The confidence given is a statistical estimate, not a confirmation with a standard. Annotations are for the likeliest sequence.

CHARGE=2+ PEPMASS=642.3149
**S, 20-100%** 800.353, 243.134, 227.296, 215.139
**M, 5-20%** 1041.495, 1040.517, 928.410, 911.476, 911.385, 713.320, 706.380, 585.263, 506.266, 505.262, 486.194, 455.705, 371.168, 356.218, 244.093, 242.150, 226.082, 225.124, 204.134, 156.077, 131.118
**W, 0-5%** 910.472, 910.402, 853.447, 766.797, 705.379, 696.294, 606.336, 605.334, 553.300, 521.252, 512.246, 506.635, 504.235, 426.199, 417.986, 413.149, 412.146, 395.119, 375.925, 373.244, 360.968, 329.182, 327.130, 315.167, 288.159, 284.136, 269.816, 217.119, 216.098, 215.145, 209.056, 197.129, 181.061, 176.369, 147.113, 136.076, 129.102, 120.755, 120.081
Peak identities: {"y1": 156.077, "y2": 284.136, "y3": 371.168, "y4": 486.194, "y5": 585.263, "y6": 713.320, "y7": 800.353, "y8": 928.410, "y9": 1041.495, "y9(2+)": 521.252, "b2": 243.134, "b3": 356.218, "y6-NH3": 696.294, "y8-H2O": 910.402, "y8-NH3": 911.385, "y8-H2O(2+)": 455.705, "y9-H2O(2+)": 512.246, "b2-H2O": 225.124, "b5-H2O": 553.300, "a2": 215.139, "int QS": 216.098, "int IQ": 242.150, "int SQV": 315.167, "int IQS": 329.182}
Sequence: LEIQSQVDSQH (almost certain, 99%)
Formula: C53H86N16O21
Monoisotopic mass: 1282.6153 Da
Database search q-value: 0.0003
From protein: Apolipoprotein B-100 (APOB, P04114)
Species: Homo sapiens
Neutral mass: 1282.615 Da
Termini: one end was not made by the enzyme

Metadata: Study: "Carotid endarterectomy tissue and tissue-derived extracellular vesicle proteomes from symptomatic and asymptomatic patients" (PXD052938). The sample originates from Homo sapiens. Digestion of the proteins employed trypsin. Fragmentation: HCD; instrument: Orbitrap Exploris 480.